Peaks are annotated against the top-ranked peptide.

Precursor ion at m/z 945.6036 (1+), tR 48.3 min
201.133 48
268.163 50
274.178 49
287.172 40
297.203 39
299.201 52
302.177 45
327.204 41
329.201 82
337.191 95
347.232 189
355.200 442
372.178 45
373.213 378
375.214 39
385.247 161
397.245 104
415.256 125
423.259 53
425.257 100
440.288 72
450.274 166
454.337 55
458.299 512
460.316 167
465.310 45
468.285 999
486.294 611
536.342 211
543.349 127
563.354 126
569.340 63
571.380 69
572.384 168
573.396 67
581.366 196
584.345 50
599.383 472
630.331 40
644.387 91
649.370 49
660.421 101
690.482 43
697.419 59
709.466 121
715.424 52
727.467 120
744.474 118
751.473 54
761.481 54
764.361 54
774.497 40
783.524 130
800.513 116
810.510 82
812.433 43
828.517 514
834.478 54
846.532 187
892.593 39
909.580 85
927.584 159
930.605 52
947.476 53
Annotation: 347.232 [y3 +KTV]; 460.316 [y4 +L]; 573.396 [y5 +L]; 660.421 [y6 +S]; 761.481 [y7 +T]; 373.213 [b4]; 486.294 [b5 +L]; 599.383 [b6 +L]; 727.467 [b7 +K]; 828.517 [b8 +T]; 744.474 [y7-17]; 355.200 [b4-18]; 468.285 [b5-18]; 581.366 [b6-18]; 709.466 [b7-18]; 810.510 [b8-18]; 458.299 [a5]; 571.380 [a6]; 927.584 [p-18]; 302.177 [int LTS]; 415.256 [int LTSL]
Proposed sequence: ALTSLLKTV
Posterior probability: 99%
Chemical formula: C43H80N10O13
Mass error: +6.0 ppm
Intensity explained: 63%
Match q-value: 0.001
Protein: AP-1 complex subunit gamma-1 (AP1G1, O43747)
Protein's organism: Homo sapiens
Measured neutral mass: 944.596 Da

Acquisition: The material is from Homo sapiens. Experimental condition: material: pancreatic islets; clinical group: non-diabetic donor; treatment: none (untreated); extract: HLA class I-bound peptides (W6/32 immunoprecipitation). No protease step here; the peptides were measured undigested. The spectra were recorded on timsTOF SCP.